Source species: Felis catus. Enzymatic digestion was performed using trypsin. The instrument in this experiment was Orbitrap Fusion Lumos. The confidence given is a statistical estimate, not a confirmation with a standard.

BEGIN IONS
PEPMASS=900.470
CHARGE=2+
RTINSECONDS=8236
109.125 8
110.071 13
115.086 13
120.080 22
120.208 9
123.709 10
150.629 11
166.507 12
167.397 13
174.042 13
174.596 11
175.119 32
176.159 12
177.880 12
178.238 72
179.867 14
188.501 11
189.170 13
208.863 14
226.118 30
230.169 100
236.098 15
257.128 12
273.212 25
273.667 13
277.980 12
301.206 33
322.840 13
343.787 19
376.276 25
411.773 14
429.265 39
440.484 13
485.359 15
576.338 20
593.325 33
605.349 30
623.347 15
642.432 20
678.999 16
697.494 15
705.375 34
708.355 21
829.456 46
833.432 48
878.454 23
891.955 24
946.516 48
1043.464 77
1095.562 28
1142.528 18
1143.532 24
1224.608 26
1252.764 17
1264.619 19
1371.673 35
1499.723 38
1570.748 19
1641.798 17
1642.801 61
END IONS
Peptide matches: {"[TMT6plex]-AQFEQLC[Carbamidomethyl]ASLFTR": "99%"}
Modifications: a TMT 6/10/11-plex tag on the N-terminus and carbamidomethylation on C7 | Theoretical neutral mass: 1798.9239 Da | Share of listed intensity explained: 40% | Source protein: Heat shock protein family A (Hsp70) member 4 like (HSPA4L, A0ABI7XGG8) | Protein positions: 434-446 | Protein's organism: Felis catus
Peak annotations: whole tag (230.17); b5 (833.43); b6 (946.52); b2 (429.27); y12 (1499.72); y11 (1371.67); b4 (705.38); b1 (301.21); y1 (175.12); y9 (1095.56); y10 (1224.61); a1 (273.21); precursor-NH3^2+ (891.96); imm. F (120.08); b3 (576.34); b9 (1264.62); y5 (623.35)